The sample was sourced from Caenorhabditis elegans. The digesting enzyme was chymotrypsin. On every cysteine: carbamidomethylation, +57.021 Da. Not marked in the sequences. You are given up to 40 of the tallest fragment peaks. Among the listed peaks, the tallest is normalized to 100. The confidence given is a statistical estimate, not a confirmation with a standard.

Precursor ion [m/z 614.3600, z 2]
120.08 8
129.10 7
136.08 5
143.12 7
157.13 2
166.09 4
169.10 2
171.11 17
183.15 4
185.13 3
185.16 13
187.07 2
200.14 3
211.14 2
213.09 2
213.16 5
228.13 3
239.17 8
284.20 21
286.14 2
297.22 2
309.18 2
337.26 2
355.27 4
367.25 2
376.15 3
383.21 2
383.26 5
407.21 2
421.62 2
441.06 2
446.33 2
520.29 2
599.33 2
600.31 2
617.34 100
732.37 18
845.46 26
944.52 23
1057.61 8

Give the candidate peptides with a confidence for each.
{"VAIVIDPLRTM": "99%"}

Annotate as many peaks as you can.
407.21 (y3) | 520.29 (y4) | 617.34 (y5) | 309.18 (y5++) | 732.37 (y6) | 845.46 (y7) | 944.52 (y8) | 1057.61 (y9) | 171.11 (b2) | 284.20 (b3) | 383.26 (b4) | 599.33 (y5-H2O) | 600.31 (y5-NH3) | 143.12 (a2) | 355.27 (a4) | 157.13 (internal-AI-CO) | 183.15 (internal-PL-CO) | 185.13 (internal-AI) | 185.16 (internal-IV-CO) | 211.14 (internal-PL) | 213.09 (internal-DP) | 213.16 (internal-IV) | 367.25 (internal-PLR)

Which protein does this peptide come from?
COP9 signalosome complex subunit 5 (csn-5, P91001), residues 167 to 177.

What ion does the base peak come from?
The peak at m/z 617.34 is assigned to y5, which represents the last 5 residues (PLRTM), charge 1+.

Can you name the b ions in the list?
b2, b3 and b4.

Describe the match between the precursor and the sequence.
Calculated m/z: 614.3601; error: -0.2 ppm.